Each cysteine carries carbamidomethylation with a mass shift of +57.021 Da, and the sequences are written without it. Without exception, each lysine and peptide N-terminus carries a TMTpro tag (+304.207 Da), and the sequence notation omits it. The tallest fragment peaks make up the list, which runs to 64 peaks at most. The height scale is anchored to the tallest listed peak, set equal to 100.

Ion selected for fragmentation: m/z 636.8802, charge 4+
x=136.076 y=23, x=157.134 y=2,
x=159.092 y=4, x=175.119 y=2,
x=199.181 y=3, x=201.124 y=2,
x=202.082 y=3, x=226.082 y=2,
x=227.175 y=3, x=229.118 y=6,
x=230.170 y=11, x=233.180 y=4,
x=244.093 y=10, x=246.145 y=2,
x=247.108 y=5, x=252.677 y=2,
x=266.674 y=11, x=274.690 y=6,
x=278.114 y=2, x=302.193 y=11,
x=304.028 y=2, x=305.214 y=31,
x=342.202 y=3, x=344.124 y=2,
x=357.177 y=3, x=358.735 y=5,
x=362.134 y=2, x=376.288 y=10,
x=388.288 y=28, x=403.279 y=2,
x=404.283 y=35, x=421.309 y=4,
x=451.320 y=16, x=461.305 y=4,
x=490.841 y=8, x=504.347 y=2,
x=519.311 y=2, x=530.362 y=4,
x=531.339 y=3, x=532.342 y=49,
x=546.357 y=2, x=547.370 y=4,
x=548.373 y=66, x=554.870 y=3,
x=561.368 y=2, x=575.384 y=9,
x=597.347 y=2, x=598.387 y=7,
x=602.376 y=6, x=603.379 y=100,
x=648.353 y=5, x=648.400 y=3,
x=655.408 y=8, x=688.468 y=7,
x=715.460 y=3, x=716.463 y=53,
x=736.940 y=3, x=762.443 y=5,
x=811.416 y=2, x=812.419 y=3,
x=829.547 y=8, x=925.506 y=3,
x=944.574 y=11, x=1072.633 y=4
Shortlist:
1. VQALLDQYNSQKPK (99%)
Modifications: only the fixed ones | Molecular formula: C96[13C]21H193N23[15N]6O32 | Mass error: +0.9 ppm | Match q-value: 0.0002 | Protein match: Catalase (Cat, P04762) | Protein positions: 493-506
Ions assigned:
imm. Y	136.08
int(LL-CO)	199.18
int(LD-CO)	201.12
int(NS)	202.08
int(LL)	227.18
int(LD)	229.12
int(DQ)	244.09
y2++	274.69
int(YN)	278.11
whole tag	305.21
int(LLD)	342.20
int(LDQ)	357.18
a1	376.29
b1	404.28
y1	451.32
y3++	490.84
a2	504.35
y2-H2O	530.36
b2	532.34
y4-NH3++	546.36
y2	548.37
y4++	554.87
int(QK)	561.37
a3	575.38
y5++	598.39
b3	603.38
int(SQK)	648.40
y6++	655.41
a4	688.47
b4	716.46
y7++	736.94
int(NSQK)	762.44
b5	829.55
b6	944.57
b7	1072.63

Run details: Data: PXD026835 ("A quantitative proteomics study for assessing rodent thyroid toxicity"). This sample is of Rattus norvegicus origin. Conditions of this sample: strain: Wistar (RjHan:WI), male; material: liver; fraction: 1. The peptides result from digestion with trypsin. Run on Q Exactive HF, fragmented with HCD.